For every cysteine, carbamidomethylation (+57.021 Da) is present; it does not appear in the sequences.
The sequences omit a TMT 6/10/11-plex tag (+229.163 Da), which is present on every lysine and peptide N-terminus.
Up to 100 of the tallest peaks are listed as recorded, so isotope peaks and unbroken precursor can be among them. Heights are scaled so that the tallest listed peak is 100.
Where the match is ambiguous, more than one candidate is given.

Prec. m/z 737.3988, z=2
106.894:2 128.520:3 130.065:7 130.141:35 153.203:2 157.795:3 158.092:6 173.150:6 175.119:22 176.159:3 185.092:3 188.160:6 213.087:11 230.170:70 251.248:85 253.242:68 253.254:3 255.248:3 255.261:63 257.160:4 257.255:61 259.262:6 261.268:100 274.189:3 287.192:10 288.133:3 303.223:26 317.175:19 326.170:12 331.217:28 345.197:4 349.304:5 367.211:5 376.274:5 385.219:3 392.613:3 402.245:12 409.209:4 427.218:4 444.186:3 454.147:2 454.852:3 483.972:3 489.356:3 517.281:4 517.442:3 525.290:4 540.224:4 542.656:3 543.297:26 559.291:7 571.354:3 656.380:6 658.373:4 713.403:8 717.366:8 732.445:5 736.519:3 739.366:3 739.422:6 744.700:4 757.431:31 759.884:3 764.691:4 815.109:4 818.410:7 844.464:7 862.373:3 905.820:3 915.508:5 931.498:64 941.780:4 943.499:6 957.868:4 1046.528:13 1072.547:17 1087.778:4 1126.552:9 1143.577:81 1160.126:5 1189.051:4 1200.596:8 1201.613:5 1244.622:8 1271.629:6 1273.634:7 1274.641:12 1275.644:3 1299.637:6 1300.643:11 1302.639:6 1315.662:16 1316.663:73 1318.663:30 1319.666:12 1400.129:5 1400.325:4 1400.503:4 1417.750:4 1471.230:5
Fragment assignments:
175.119: y1+
274.189: y2+
402.245: y3+
717.366: y5+
818.410: y6+
931.498: y7+
1046.528: y8+
1143.577: y9+
331.217: b1+
543.297: b3+
656.380: b4+
757.431: b5+
943.499: b6+
1072.547: b7+
1200.596: b8+
158.092: y1-NH3+
257.160: y2-NH3+
385.219: y3-NH3+
1126.552: y9-NH3+
525.290: b3-H2O+
739.422: b5-H2O+
303.223: a1+
915.508: a6+
326.170: internal PDL
427.218: internal PDLT
444.186: internal WEQ
230.170: tag ion
130.141: reporter
Call: TPDLTWEQVR
How sure: 99%
Formula: C63[13C]4H105N16[15N]O20; Calculated monoisotopic mass: 1472.7826 Da; Precursor error: +0.3 ppm; Explained intensity: 39%; Source protein: Adenosylhomocysteinase (MGAL_10B038663, A0A8B6G4Q1); Location: 617-626; Taxon: Mytilus galloprovincialis; Precursor neutral mass: 1472.783 Da; Residues whose order the peaks leave open: none

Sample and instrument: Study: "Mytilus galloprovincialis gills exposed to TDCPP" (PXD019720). Material from Mytilus galloprovincialis was analysed. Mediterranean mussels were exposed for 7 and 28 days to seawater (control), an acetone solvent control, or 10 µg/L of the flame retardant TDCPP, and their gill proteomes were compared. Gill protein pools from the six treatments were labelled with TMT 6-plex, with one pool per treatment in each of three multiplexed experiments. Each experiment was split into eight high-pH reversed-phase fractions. Peptides were produced with trypsin as the protease. MS instrument: LTQ Orbitrap Elite.